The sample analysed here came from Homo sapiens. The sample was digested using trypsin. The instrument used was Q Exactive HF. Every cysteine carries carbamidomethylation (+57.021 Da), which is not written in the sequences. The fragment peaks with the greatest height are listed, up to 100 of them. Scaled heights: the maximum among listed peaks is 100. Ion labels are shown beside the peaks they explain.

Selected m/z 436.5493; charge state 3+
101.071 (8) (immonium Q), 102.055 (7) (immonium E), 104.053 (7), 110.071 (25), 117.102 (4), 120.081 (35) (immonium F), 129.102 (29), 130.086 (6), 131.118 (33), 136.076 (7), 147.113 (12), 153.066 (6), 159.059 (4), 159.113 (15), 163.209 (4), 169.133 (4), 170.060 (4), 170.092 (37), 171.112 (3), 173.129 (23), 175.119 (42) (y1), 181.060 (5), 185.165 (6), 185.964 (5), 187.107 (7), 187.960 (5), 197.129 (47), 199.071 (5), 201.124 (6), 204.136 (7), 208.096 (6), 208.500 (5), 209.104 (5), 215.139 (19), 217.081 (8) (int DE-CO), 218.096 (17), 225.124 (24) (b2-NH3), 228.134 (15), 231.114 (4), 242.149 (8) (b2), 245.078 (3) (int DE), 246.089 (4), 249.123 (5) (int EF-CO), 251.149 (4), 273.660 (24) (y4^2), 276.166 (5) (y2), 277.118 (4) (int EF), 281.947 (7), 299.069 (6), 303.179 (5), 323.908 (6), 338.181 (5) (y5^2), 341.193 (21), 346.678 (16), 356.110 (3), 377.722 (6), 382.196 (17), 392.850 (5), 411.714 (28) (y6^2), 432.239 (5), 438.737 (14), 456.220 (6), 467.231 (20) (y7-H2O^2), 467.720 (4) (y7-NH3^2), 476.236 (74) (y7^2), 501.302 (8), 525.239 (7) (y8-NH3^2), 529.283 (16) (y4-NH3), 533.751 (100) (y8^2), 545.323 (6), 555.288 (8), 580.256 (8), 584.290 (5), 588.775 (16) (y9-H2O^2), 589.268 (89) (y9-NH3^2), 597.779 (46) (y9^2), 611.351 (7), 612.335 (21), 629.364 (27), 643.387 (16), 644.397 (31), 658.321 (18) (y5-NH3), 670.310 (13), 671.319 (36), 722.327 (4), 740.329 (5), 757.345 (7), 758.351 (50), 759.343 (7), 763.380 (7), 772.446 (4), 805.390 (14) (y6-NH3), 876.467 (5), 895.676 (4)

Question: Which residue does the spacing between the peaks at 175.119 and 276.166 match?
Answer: The residue matching the gap of 101.047 is threonine (T), residue mass 101.048.

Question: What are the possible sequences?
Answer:
#1 LQDEFENRTR - very strong, 99%

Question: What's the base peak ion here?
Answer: At m/z 533.751 the ion is y8^2, which denotes the last 8 residues (DEFENRTR), charge 2+.

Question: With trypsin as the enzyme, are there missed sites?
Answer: Missed after R8; count 1.

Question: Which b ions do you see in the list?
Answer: b2.